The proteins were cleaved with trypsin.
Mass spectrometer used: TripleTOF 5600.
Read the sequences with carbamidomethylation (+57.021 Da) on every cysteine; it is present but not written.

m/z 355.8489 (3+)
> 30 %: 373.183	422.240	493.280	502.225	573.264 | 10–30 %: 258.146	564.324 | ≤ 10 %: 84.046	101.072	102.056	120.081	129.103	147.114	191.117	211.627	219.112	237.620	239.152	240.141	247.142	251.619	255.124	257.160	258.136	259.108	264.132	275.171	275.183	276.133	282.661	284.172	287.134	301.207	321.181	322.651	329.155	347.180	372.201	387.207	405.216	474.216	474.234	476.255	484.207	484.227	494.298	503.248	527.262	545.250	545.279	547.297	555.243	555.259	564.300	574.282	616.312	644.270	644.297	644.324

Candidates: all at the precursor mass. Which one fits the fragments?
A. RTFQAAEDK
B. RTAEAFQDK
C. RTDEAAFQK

RTDEAAFQK, candidate C.

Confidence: 0.99
What each peak is: {"147.114": "y1+", "275.171": "y2+", "422.240": "y3+", "211.627": "y3++", "493.280": "y4+", "247.142": "y4++", "564.324": "y5+", "282.661": "y5++", "347.180": "y6++", "373.183": "b3+", "502.225": "b4+", "251.619": "b4++", "573.264": "b5+", "287.134": "b5++", "644.297": "b6+", "322.651": "b6++", "129.103": "y1-H2O+", "257.160": "y2-H2O+", "258.146": "y2-NH3+", "405.216": "y3-NH3+", "476.255": "y4-NH3+", "547.297": "y5-NH3+", "240.141": "b2-H2O+", "484.207": "b4-H2O+", "555.259": "b5-H2O+", "474.234": "a4+", "191.117": "AF-CO internal", "219.112": "AF internal", "276.133": "FQ internal", "101.072": "imm. Q", "102.056": "imm. E", "120.081": "imm. F"}